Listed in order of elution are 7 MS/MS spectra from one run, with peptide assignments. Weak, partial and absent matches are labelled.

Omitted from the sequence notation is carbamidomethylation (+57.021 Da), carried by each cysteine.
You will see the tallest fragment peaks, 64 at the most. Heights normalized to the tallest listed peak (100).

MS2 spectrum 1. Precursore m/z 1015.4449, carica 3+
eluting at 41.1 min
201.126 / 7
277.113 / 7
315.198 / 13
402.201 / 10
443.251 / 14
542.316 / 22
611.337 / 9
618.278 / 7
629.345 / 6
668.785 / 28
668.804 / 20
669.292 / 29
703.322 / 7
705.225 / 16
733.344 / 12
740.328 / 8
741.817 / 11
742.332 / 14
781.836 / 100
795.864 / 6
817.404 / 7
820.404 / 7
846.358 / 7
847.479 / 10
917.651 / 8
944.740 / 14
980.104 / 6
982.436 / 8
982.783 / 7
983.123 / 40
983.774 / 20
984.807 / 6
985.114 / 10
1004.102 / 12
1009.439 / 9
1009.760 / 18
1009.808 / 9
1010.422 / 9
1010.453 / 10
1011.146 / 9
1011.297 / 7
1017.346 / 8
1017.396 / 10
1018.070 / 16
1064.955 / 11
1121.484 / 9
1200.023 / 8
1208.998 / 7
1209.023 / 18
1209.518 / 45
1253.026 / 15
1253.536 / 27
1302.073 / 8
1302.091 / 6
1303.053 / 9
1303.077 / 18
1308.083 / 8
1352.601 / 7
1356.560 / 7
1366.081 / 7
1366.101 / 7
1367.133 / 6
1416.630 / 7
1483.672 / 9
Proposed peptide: SQVSEDGTLRS[Phospho]LEPEPQQS[Phospho]LEDGSPAK (speculative); alternatively S[Phospho]QVSEDGTLRSLEPEPQQS[Phospho]LEDGSPAK (speculative); alternatively SQVSEDGT[Phospho]LRSLEPEPQQS[Phospho]LEDGSPAK (speculative); alternatively SQVS[Phospho]EDGTLRSLEPEPQQS[Phospho]LEDGSPAK (speculative)
Peak identities (first sequence):
201.126 / 7 [y2-NH3+]
277.113 / 7 [n/a]
315.198 / 13 [y3+]
402.201 / 10 [b4+]
443.251 / 14 [n/a]
542.316 / 22 [n/a]
611.337 / 9 [n/a]
618.278 / 7 [n/a]
629.345 / 6 [n/a]
668.785 / 28 [y12++]
668.804 / 20 [n/a]
669.292 / 29 [y12++ 13C]
703.322 / 7 [y7+]
705.225 / 16 [n/a]
733.344 / 12 [n/a]
740.328 / 8 [n/a]
741.817 / 11 [b13++]
742.332 / 14 [n/a]
781.836 / 100 [y14++]
795.864 / 6 [n/a]
817.404 / 7 [n/a]
820.404 / 7 [n/a]
846.358 / 7 [y15++]
847.479 / 10 [n/a]
917.651 / 8 [n/a]
944.740 / 14 [n/a]
980.104 / 6 [n/a]
982.436 / 8 [n/a]
982.783 / 7 [p-H3PO4+++]
983.123 / 40 [n/a]
983.774 / 20 [n/a]
984.807 / 6 [n/a]
985.114 / 10 [n/a]
1004.102 / 12 [n/a]
1009.439 / 9 [p-H2O+++]
1009.760 / 18 [p-NH3+++]
1009.808 / 9 [n/a]
1010.422 / 9 [n/a]
1010.453 / 10 [n/a]
1011.146 / 9 [n/a]
1011.297 / 7 [n/a]
1017.346 / 8 [n/a]
1017.396 / 10 [n/a]
1018.070 / 16 [n/a]
1064.955 / 11 [n/a]
1121.484 / 9 [n/a]
1200.023 / 8 [y21++]
1208.998 / 7 [n/a]
1209.023 / 18 [n/a]
1209.518 / 45 [n/a]
1253.026 / 15 [n/a]
1253.536 / 27 [n/a]
1302.073 / 8 [n/a]
1302.091 / 6 [n/a]
1303.053 / 9 [n/a]
1303.077 / 18 [n/a]
1308.083 / 8 [n/a]
1352.601 / 7 [n/a]
1356.560 / 7 [b24-H2O++]
1366.081 / 7 [n/a]
1366.101 / 7 [y25-H3PO4++]
1367.133 / 6 [n/a]
1416.630 / 7 [n/a]
1483.672 / 9 [n/a]

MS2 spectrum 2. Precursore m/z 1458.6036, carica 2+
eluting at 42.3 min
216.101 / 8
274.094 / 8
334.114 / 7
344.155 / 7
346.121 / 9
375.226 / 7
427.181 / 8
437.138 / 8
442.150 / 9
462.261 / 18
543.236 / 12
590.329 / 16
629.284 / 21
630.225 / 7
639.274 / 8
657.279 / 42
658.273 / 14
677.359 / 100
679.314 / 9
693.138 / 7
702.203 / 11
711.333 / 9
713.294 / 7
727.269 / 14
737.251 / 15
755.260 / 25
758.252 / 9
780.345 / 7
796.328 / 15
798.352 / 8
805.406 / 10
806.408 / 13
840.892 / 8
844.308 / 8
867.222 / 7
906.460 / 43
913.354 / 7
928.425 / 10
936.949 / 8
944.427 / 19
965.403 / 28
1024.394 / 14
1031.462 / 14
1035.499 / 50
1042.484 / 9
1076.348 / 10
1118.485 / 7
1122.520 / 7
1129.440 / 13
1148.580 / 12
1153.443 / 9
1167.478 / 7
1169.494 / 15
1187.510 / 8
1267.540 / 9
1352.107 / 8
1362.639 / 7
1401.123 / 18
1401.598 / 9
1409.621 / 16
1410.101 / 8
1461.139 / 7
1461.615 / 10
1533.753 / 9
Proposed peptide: S[Phospho]QSSEGVSSLSSS[Phospho]PSNSLETQSQSLSR (tentative); alternatively SQSS[Phospho]EGVSSLSSS[Phospho]PSNSLETQSQSLSR (speculative); alternatively SQS[Phospho]SEGVSSLSSS[Phospho]PSNSLETQSQSLSR (speculative); alternatively S[Phospho]QSSEGVSSLSS[Phospho]SPSNSLETQSQSLSR (speculative)
Peak identities (first sequence):
216.101 / 8 [n/a]
274.094 / 8 [n/a]
334.114 / 7 [n/a]
344.155 / 7 [internal-QSQ]
346.121 / 9 [n/a]
375.226 / 7 [n/a]
427.181 / 8 [n/a]
437.138 / 8 [n/a]
442.150 / 9 [n/a]
462.261 / 18 [y4+]
543.236 / 12 [n/a]
590.329 / 16 [y5+]
629.284 / 21 [n/a]
630.225 / 7 [n/a]
639.274 / 8 [n/a]
657.279 / 42 [b7-H3PO4+]
658.273 / 14 [n/a]
677.359 / 100 [y6+]
679.314 / 9 [n/a]
693.138 / 7 [n/a]
702.203 / 11 [n/a]
711.333 / 9 [n/a]
713.294 / 7 [n/a]
727.269 / 14 [n/a]
737.251 / 15 [b7-H2O+]
755.260 / 25 [b7+]
758.252 / 9 [n/a]
780.345 / 7 [n/a]
796.328 / 15 [n/a]
798.352 / 8 [n/a]
805.406 / 10 [y7+]
806.408 / 13 [n/a]
840.892 / 8 [n/a]
844.308 / 8 [n/a]
867.222 / 7 [n/a]
906.460 / 43 [y8+]
913.354 / 7 [n/a]
928.425 / 10 [n/a]
936.949 / 8 [n/a]
944.427 / 19 [b10-H3PO4+]
965.403 / 28 [n/a]
1024.394 / 14 [b10-H2O+]
1031.462 / 14 [b11-H3PO4+]
1035.499 / 50 [y9+]
1042.484 / 9 [n/a]
1076.348 / 10 [n/a]
1118.485 / 7 [b12-H3PO4+]
1122.520 / 7 [y21-NH3++]
1129.440 / 13 [b11+]
1148.580 / 12 [y10+]
1153.443 / 9 [n/a]
1167.478 / 7 [n/a]
1169.494 / 15 [n/a]
1187.510 / 8 [n/a]
1267.540 / 9 [n/a]
1352.107 / 8 [n/a]
1362.639 / 7 [n/a]
1401.123 / 18 [n/a]
1401.598 / 9 [n/a]
1409.621 / 16 [p-H3PO4++]
1410.101 / 8 [n/a]
1461.139 / 7 [n/a]
1461.615 / 10 [n/a]
1533.753 / 9 [y14+]

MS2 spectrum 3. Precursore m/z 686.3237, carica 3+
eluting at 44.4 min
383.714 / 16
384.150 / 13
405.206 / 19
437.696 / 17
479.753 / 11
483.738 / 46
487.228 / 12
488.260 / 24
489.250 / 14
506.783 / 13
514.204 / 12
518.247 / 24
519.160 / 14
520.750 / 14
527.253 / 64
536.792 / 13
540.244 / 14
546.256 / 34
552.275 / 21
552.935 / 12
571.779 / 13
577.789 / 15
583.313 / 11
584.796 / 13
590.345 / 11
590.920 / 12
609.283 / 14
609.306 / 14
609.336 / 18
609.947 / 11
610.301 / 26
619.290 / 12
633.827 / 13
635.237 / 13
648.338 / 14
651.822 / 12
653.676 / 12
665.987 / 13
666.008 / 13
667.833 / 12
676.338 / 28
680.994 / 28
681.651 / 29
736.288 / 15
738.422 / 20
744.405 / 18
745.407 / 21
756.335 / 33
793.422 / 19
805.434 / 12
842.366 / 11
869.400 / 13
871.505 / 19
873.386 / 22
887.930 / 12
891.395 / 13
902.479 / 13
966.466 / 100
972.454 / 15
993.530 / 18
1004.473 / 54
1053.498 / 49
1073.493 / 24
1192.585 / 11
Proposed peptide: LGGKPSS[Phospho]PSLSPLM[Oxidation]GFGSNK (tentative); alternatively LGGKPS[Phospho]SPSLSPLM[Oxidation]GFGSNK (speculative)
Peak identities (first sequence):
383.714 / 16 [n/a]
384.150 / 13 [n/a]
405.206 / 19 [y4+]
437.696 / 17 [b9-NH3++]
479.753 / 11 [n/a]
483.738 / 46 [y9++]
487.228 / 12 [n/a]
488.260 / 24 [n/a]
489.250 / 14 [n/a]
506.783 / 13 [n/a]
514.204 / 12 [n/a]
518.247 / 24 [y10-H2O++]
519.160 / 14 [n/a]
520.750 / 14 [n/a]
527.253 / 64 [y10++]
536.792 / 13 [n/a]
540.244 / 14 [n/a]
546.256 / 34 [b11++]
552.275 / 21 [y5+]
552.935 / 12 [n/a]
571.779 / 13 [n/a]
577.789 / 15 [n/a]
583.313 / 11 [n/a]
584.796 / 13 [n/a]
590.345 / 11 [n/a]
590.920 / 12 [n/a]
609.283 / 14 [n/a]
609.306 / 14 [y6+]
609.336 / 18 [b7-H3PO4+]
609.947 / 11 [n/a]
610.301 / 26 [n/a]
619.290 / 12 [internal-PLM[Oxidation]GFG]
633.827 / 13 [n/a]
635.237 / 13 [n/a]
648.338 / 14 [n/a]
651.822 / 12 [n/a]
653.676 / 12 [p-H3PO4+++]
665.987 / 13 [n/a]
666.008 / 13 [n/a]
667.833 / 12 [n/a]
676.338 / 28 [n/a]
680.994 / 28 [n/a]
681.651 / 29 [n/a]
736.288 / 15 [n/a]
738.422 / 20 [n/a]
744.405 / 18 [n/a]
745.407 / 21 [n/a]
756.335 / 33 [y7+]
793.422 / 19 [b9-H3PO4+]
805.434 / 12 [n/a]
842.366 / 11 [y16-H2O++]
869.400 / 13 [n/a]
871.505 / 19 [n/a]
873.386 / 22 [b9-H2O+]
887.930 / 12 [n/a]
891.395 / 13 [b9+]
902.479 / 13 [n/a]
966.466 / 100 [y9+]
972.454 / 15 [y19++]
993.530 / 18 [b11-H3PO4+]
1004.473 / 54 [b10+]
1053.498 / 49 [y10+]
1073.493 / 24 [b11-H2O+]
1192.585 / 11 [n/a]

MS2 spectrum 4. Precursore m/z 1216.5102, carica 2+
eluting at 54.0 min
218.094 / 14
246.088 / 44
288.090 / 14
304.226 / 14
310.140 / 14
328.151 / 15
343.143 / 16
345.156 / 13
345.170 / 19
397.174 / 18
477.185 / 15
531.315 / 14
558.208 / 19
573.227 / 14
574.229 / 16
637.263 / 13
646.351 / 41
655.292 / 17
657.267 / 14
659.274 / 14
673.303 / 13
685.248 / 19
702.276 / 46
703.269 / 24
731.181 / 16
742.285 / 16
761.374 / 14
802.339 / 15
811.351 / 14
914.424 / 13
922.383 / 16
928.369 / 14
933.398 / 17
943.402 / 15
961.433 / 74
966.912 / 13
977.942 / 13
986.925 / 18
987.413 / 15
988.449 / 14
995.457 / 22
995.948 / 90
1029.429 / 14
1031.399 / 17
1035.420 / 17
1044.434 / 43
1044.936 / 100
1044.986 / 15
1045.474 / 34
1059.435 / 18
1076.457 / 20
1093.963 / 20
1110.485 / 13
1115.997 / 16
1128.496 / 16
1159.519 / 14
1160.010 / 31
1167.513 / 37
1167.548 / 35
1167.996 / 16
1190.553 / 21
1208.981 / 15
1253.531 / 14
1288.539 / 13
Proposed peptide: MNVPETMNEVLDMS[Phospho]DDEVRK (good)
Peak identities:
218.094 / 14 [a2+]
246.088 / 44 [b2+]
288.090 / 14 [n/a]
304.226 / 14 [n/a]
310.140 / 14 [n/a]
328.151 / 15 [n/a]
343.143 / 16 [n/a]
345.156 / 13 [b3+]
345.170 / 19 [n/a]
397.174 / 18 [n/a]
477.185 / 15 [n/a]
531.315 / 14 [y4+]
558.208 / 19 [n/a]
573.227 / 14 [internal-PETMN]
574.229 / 16 [n/a]
637.263 / 13 [n/a]
646.351 / 41 [y5+]
655.292 / 17 [n/a]
657.267 / 14 [n/a]
659.274 / 14 [n/a]
673.303 / 13 [n/a]
685.248 / 19 [n/a]
702.276 / 46 [internal-PETMNE]
703.269 / 24 [n/a]
731.181 / 16 [n/a]
742.285 / 16 [n/a]
761.374 / 14 [y6+]
802.339 / 15 [n/a]
811.351 / 14 [n/a]
914.424 / 13 [n/a]
922.383 / 16 [y15-H2O++]
928.369 / 14 [y7+]
933.398 / 17 [n/a]
943.402 / 15 [n/a]
961.433 / 74 [y8-H3PO4+]
966.912 / 13 [n/a]
977.942 / 13 [n/a]
986.925 / 18 [n/a]
987.413 / 15 [y16-NH3++]
988.449 / 14 [n/a]
995.457 / 22 [y17-H3PO4++]
995.948 / 90 [n/a]
1029.429 / 14 [n/a]
1031.399 / 17 [n/a]
1035.420 / 17 [y17-H2O++]
1044.434 / 43 [y17++]
1044.936 / 100 [y17++ 13C]
1044.986 / 15 [y18-H3PO4++]
1045.474 / 34 [n/a]
1059.435 / 18 [y8+]
1076.457 / 20 [y9-H3PO4+]
1093.963 / 20 [y18++]
1110.485 / 13 [n/a]
1115.997 / 16 [n/a]
1128.496 / 16 [n/a]
1159.519 / 14 [n/a]
1160.010 / 31 [n/a]
1167.513 / 37 [p-H3PO4++]
1167.548 / 35 [n/a]
1167.996 / 16 [n/a]
1190.553 / 21 [n/a]
1208.981 / 15 [n/a]
1253.531 / 14 [n/a]
1288.539 / 13 [n/a]

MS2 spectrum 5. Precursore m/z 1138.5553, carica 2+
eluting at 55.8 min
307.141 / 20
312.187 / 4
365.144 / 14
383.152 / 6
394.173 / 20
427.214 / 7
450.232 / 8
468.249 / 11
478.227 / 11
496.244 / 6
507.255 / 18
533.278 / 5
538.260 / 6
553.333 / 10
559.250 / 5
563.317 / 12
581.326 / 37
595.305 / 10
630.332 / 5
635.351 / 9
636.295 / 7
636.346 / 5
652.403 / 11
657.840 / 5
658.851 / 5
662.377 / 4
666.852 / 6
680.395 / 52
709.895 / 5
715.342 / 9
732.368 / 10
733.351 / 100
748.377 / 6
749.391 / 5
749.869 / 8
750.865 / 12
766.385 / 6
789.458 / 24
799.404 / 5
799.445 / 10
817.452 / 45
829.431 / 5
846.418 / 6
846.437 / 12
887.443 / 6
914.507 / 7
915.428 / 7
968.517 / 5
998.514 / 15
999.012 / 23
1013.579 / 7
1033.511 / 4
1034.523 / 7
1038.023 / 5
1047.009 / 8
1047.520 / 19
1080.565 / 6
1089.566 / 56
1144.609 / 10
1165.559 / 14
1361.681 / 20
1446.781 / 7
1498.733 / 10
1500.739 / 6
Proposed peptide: LS[Phospho]PTSLVHPVMSTLPELSCK (good)
Peak identities:
307.141 / 20 [y2+]
312.187 / 4 [internal-TLP]
365.144 / 14 [n/a]
383.152 / 6 [n/a]
394.173 / 20 [y3+]
427.214 / 7 [internal-PELS]
450.232 / 8 [n/a]
468.249 / 11 [b5-H3PO4+]
478.227 / 11 [n/a]
496.244 / 6 [n/a]
507.255 / 18 [y4+]
533.278 / 5 [n/a]
538.260 / 6 [n/a]
553.333 / 10 [n/a]
559.250 / 5 [n/a]
563.317 / 12 [n/a]
581.326 / 37 [b6-H3PO4+]
595.305 / 10 [n/a]
630.332 / 5 [n/a]
635.351 / 9 [internal-PTSLVH]
636.295 / 7 [y5+]
636.346 / 5 [n/a]
652.403 / 11 [n/a]
657.840 / 5 [n/a]
658.851 / 5 [n/a]
662.377 / 4 [n/a]
666.852 / 6 [b13-H3PO4++]
680.395 / 52 [b7-H3PO4+]
709.895 / 5 [n/a]
715.342 / 9 [y6-H2O+]
732.368 / 10 [n/a]
733.351 / 100 [y6+]
748.377 / 6 [n/a]
749.391 / 5 [n/a]
749.869 / 8 [y13++]
750.865 / 12 [n/a]
766.385 / 6 [n/a]
789.458 / 24 [n/a]
799.404 / 5 [y14++]
799.445 / 10 [n/a]
817.452 / 45 [b8-H3PO4+]
829.431 / 5 [n/a]
846.418 / 6 [n/a]
846.437 / 12 [y7+]
887.443 / 6 [n/a]
914.507 / 7 [b9-H3PO4+]
915.428 / 7 [b8+]
968.517 / 5 [n/a]
998.514 / 15 [y18++]
999.012 / 23 [y18++ 13C]
1013.579 / 7 [b10-H3PO4+]
1033.511 / 4 [n/a]
1034.523 / 7 [y9+]
1038.023 / 5 [n/a]
1047.009 / 8 [n/a]
1047.520 / 19 [n/a]
1080.565 / 6 [n/a]
1089.566 / 56 [p-H3PO4++]
1144.609 / 10 [b11-H3PO4+]
1165.559 / 14 [y10+]
1361.681 / 20 [y12+]
1446.781 / 7 [n/a]
1498.733 / 10 [y13+]
1500.739 / 6 [n/a]

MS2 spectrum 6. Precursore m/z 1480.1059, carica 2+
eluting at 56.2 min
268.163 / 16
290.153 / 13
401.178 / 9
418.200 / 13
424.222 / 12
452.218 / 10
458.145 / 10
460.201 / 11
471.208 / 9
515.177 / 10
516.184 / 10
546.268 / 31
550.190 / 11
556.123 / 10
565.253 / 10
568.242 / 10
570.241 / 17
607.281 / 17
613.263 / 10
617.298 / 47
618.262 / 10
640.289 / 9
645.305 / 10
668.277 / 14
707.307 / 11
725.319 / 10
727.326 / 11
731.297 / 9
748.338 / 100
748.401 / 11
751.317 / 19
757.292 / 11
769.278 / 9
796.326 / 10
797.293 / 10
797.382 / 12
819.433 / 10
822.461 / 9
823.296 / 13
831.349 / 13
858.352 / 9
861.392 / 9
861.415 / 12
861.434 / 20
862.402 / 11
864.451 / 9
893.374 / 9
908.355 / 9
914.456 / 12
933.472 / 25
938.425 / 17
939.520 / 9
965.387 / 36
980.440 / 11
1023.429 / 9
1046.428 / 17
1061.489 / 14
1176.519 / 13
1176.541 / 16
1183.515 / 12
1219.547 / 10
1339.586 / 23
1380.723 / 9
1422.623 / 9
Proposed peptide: [Gln->pyro-Glu]-QEPLGS[Phospho]DSEGVNCLAYDEAIMAQQDR (tentative); alternatively [Gln->pyro-Glu]-QEPLGSDS[Phospho]EGVNCLAYDEAIMAQQDR (tentative)
Peak identities (first sequence):
268.163 / 16 [internal-PLG]
290.153 / 13 [n/a]
401.178 / 9 [y3-NH3+]
418.200 / 13 [y3+]
424.222 / 12 [n/a]
452.218 / 10 [n/a]
458.145 / 10 [n/a]
460.201 / 11 [n/a]
471.208 / 9 [n/a]
515.177 / 10 [n/a]
516.184 / 10 [n/a]
546.268 / 31 [y4+]
550.190 / 11 [internal-PLGS[Phospho]D]
556.123 / 10 [n/a]
565.253 / 10 [n/a]
568.242 / 10 [n/a]
570.241 / 17 [n/a]
607.281 / 17 [n/a]
613.263 / 10 [n/a]
617.298 / 47 [y5+]
618.262 / 10 [n/a]
640.289 / 9 [n/a]
645.305 / 10 [n/a]
668.277 / 14 [n/a]
707.307 / 11 [n/a]
725.319 / 10 [n/a]
727.326 / 11 [n/a]
731.297 / 9 [n/a]
748.338 / 100 [y6+]
748.401 / 11 [n/a]
751.317 / 19 [n/a]
757.292 / 11 [n/a]
769.278 / 9 [n/a]
796.326 / 10 [n/a]
797.293 / 10 [n/a]
797.382 / 12 [n/a]
819.433 / 10 [n/a]
822.461 / 9 [n/a]
823.296 / 13 [n/a]
831.349 / 13 [n/a]
858.352 / 9 [n/a]
861.392 / 9 [n/a]
861.415 / 12 [n/a]
861.434 / 20 [y7+]
862.402 / 11 [n/a]
864.451 / 9 [n/a]
893.374 / 9 [n/a]
908.355 / 9 [b9-H3PO4+]
914.456 / 12 [y8-H2O+]
933.472 / 25 [n/a]
938.425 / 17 [n/a]
939.520 / 9 [n/a]
965.387 / 36 [b10-H3PO4+]
980.440 / 11 [n/a]
1023.429 / 9 [n/a]
1046.428 / 17 [n/a]
1061.489 / 14 [y9+]
1176.519 / 13 [n/a]
1176.541 / 16 [y10+]
1183.515 / 12 [n/a]
1219.547 / 10 [n/a]
1339.586 / 23 [y11+]
1380.723 / 9 [n/a]
1422.623 / 9 [n/a]

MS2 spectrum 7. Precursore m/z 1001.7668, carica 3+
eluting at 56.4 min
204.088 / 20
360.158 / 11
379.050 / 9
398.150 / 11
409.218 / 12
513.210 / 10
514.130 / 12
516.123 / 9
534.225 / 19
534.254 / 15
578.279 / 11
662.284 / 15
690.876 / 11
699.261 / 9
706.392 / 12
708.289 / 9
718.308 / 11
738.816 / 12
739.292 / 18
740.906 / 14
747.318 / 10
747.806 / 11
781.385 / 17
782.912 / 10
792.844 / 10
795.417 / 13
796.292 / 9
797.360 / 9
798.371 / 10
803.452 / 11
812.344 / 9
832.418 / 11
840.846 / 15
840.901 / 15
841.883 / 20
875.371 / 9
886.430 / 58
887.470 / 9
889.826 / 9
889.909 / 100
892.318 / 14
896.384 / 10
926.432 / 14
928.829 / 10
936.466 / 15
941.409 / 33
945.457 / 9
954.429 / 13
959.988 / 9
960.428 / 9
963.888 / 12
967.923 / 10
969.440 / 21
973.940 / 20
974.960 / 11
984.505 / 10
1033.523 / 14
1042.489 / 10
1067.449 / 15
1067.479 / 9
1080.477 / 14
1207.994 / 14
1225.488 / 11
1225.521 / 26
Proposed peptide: NMTS[Phospho]PIADFPAPPPYSAVT[Phospho]PPPDAFSR (fair); alternatively NMT[Phospho]SPIADFPAPPPYSAVT[Phospho]PPPDAFSR (speculative)
Peak identities (first sequence):
204.088 / 20 [n/a]
360.158 / 11 [n/a]
379.050 / 9 [n/a]
398.150 / 11 [n/a]
409.218 / 12 [y3+]
513.210 / 10 [b5-H3PO4+]
514.130 / 12 [b4+]
516.123 / 9 [n/a]
534.225 / 19 [y9++]
534.254 / 15 [n/a]
578.279 / 11 [n/a]
662.284 / 15 [n/a]
690.876 / 11 [n/a]
699.261 / 9 [n/a]
706.392 / 12 [n/a]
708.289 / 9 [n/a]
718.308 / 11 [n/a]
738.816 / 12 [n/a]
739.292 / 18 [n/a]
740.906 / 14 [n/a]
747.318 / 10 [n/a]
747.806 / 11 [n/a]
781.385 / 17 [n/a]
782.912 / 10 [n/a]
792.844 / 10 [y14++]
795.417 / 13 [n/a]
796.292 / 9 [n/a]
797.360 / 9 [n/a]
798.371 / 10 [n/a]
803.452 / 11 [n/a]
812.344 / 9 [b8-H3PO4+]
832.418 / 11 [n/a]
840.846 / 15 [n/a]
840.901 / 15 [y16-H3PO4++]
841.883 / 20 [n/a]
875.371 / 9 [n/a]
886.430 / 58 [y8+]
887.470 / 9 [n/a]
889.826 / 9 [n/a]
889.909 / 100 [y16++]
892.318 / 14 [b8-H2O+]
896.384 / 10 [n/a]
926.432 / 14 [n/a]
928.829 / 10 [n/a]
936.466 / 15 [n/a]
941.409 / 33 [n/a]
945.457 / 9 [n/a]
954.429 / 13 [n/a]
959.988 / 9 [n/a]
960.428 / 9 [n/a]
963.888 / 12 [n/a]
967.923 / 10 [n/a]
969.440 / 21 [n/a]
973.940 / 20 [y18++]
974.960 / 11 [n/a]
984.505 / 10 [n/a]
1033.523 / 14 [n/a]
1042.489 / 10 [n/a]
1067.449 / 15 [y9+]
1067.479 / 9 [n/a]
1080.477 / 14 [n/a]
1207.994 / 14 [n/a]
1225.488 / 11 [b11+]
1225.521 / 26 [n/a]

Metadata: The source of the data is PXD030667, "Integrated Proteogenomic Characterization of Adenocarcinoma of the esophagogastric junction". The sample is from Homo sapiens. The protein sample was treated with trypsin for digestion. MS used: autoflex.